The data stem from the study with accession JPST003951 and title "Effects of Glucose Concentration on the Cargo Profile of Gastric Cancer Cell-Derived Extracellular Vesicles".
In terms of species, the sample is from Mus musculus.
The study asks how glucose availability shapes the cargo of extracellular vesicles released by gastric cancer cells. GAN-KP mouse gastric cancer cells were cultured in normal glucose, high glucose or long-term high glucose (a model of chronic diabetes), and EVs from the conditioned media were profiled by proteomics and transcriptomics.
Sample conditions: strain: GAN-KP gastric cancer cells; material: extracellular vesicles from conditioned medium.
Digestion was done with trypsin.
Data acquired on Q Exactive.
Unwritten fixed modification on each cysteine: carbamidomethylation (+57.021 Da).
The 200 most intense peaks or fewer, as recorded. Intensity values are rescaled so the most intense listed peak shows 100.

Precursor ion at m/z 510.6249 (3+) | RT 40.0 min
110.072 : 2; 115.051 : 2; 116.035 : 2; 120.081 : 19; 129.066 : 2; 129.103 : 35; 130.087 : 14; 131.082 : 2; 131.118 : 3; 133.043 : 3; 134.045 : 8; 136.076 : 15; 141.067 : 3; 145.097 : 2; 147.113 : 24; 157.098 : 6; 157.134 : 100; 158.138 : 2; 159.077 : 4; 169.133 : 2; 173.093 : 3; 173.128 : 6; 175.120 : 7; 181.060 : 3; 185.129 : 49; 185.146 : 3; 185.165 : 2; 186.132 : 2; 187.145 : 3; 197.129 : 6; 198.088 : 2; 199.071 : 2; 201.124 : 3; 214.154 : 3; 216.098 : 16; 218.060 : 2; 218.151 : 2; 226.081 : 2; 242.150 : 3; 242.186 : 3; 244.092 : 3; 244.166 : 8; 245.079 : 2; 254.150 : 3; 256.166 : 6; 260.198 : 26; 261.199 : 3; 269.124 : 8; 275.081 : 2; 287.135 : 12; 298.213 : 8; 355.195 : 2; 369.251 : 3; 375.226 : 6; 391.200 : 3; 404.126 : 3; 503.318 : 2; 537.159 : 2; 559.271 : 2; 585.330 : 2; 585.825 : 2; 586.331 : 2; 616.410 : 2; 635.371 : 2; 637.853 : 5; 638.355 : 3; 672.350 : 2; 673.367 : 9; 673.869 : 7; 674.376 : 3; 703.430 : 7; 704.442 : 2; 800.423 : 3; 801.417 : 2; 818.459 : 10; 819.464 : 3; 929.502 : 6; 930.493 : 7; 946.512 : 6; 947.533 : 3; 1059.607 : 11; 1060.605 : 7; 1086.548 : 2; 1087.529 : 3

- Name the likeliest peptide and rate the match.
  ALASQLQDSLKDLK
Assignment confidence: 99%

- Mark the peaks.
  [(157.134, "a2"), (185.129, "b2"), (129.103, "y1-H2O"), (260.198, "y2"), (147.113, "y1"), (216.098, "SQ internal"), (130.087, "y1-NH3"), (287.135, "ASQ internal"), (1059.607, "y9"), (818.459, "y7"), (673.367, "y12++"), (269.124, "ASQ-H2O internal"), (1060.605, "y9 isotope"), (703.430, "y6"), (673.869, "y12++ isotope"), (173.128, "SL-CO internal"), (929.502, "y8-NH3"), (375.226, "y3"), (946.512, "y8"), (256.166, "b3"), (637.853, "y11++"), (159.077, "AS internal"), (201.124, "SL internal"), (242.150, "QL internal"), (244.092, "QD internal"), (141.067, "AS-H2O internal"), (242.186, "y2-H2O"), (261.199, "y2 isotope"), (214.154, "QL-CO internal"), (819.464, "y7 isotope"), (674.376, "y12++ 2nd isotope"), (638.355, "y11++ isotope"), (158.138, "a2 isotope"), (198.088, "SQ-H2O internal"), (585.825, "y10-NH3++"), (616.410, "y5"), (503.318, "y4"), (586.331, "y10-NH3++ isotope"), (186.132, "b2 isotope"), (585.330, "y10-H2O++"), (131.082, "AS-CO internal")]

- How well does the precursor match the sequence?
  Computed m/z 510.6226, giving +4.4 ppm error.